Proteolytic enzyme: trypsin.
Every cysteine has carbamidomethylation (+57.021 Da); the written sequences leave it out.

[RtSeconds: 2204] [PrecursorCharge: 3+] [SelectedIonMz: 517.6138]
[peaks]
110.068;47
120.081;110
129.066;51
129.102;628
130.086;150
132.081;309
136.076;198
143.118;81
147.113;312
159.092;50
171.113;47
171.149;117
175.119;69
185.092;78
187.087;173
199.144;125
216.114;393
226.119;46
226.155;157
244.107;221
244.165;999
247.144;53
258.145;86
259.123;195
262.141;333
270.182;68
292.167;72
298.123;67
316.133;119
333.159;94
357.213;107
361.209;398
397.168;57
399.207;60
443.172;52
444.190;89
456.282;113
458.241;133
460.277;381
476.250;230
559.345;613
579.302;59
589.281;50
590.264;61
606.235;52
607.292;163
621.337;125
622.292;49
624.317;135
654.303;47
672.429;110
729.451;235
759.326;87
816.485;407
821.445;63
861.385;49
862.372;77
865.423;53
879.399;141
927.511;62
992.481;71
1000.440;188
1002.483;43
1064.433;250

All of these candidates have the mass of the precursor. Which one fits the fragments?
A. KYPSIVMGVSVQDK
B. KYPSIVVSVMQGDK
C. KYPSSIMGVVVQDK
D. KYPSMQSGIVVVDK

Best fit: D

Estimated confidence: 99%
Assigned peaks:
129.10 y1-H2O
130.09 y1-NH3
136.08 immonium Y
143.12 internal GI-CO
147.11 y1
171.11 internal GI
171.15 internal VV-CO
185.09 internal PS
199.14 internal VV
258.15 internal SGI
262.14 y2
270.18 internal GIV
292.17 b2
298.12 internal PSM-H2O
316.13 internal PSM
357.21 internal SGIV
361.21 y3
444.19 internal PSMQ
458.24 b4-H2O
460.28 y4
476.25 b4
559.35 y5
589.28 b5-H2O
590.26 b5-NH3
607.29 b5
621.34 y12-H2O^2
672.43 y6
729.45 y7
816.49 y8
861.39 b8-H2O
862.37 b8-NH3
879.40 b8
927.51 y9-NH3
992.48 b9